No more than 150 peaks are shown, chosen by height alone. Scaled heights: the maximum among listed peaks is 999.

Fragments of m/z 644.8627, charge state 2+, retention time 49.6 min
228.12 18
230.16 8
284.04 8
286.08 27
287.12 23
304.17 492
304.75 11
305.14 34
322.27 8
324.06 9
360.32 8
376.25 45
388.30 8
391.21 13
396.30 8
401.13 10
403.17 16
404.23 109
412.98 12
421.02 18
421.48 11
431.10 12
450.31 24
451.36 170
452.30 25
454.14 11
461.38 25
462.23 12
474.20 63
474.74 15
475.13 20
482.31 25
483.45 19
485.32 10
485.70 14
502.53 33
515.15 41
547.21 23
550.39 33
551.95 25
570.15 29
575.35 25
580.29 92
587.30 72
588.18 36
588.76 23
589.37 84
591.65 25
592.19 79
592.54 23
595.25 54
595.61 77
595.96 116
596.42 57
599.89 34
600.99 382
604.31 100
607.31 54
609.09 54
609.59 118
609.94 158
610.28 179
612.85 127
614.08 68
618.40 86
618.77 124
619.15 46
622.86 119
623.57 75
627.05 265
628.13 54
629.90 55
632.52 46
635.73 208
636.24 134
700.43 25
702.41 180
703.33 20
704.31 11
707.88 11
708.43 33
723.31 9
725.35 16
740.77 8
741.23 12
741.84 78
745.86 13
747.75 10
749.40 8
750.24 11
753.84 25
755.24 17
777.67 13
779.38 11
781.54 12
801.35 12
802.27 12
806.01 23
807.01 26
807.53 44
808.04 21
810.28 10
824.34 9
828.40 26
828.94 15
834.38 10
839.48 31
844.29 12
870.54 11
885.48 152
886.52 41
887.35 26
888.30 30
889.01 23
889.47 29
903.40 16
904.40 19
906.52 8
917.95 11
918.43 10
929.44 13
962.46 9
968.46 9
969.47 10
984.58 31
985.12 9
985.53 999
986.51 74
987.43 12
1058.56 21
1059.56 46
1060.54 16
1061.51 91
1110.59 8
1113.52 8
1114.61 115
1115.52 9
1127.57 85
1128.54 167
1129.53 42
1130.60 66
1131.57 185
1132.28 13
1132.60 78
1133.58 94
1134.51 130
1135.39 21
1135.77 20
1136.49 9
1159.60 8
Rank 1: (tmtpro)-VGQLPADER [almost certain]
Monoisotopic mass: 1287.7108 Da; Bonds covered: 6 of 8; Protein: NACHT N-terminal Helical domain-containing protein (KY5_0280, A0A291Q1D3); Taxon: Streptomyces formicae; Precursor neutral mass: 1287.711 Da
Assigned peaks: y2 (304.17), a1 (376.25), b1 (404.23), b2 (461.38), y5 (587.30), y5 13C (588.18), b3 (589.37), p-H2O(2+) (635.73), y6 (700.43), b4 (702.41), b4 13C (703.33), y7 (828.40), y8 (885.48), y8 13C (886.52), b7 (985.53), b7 13C (986.51), b8 (1114.61), b8 13C (1115.52)

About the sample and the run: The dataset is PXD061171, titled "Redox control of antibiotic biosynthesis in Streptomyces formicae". Sample origin: Streptomyces formicae. Sample details: material: whole-cell biomass; medium: SFM agar; time: 5 days growth. The enzyme used for digestion was trypsin. Data were collected with CID fragmentation on Orbitrap Eclipse. Fragment masses are of low resolution, good to about 0.5 m/z.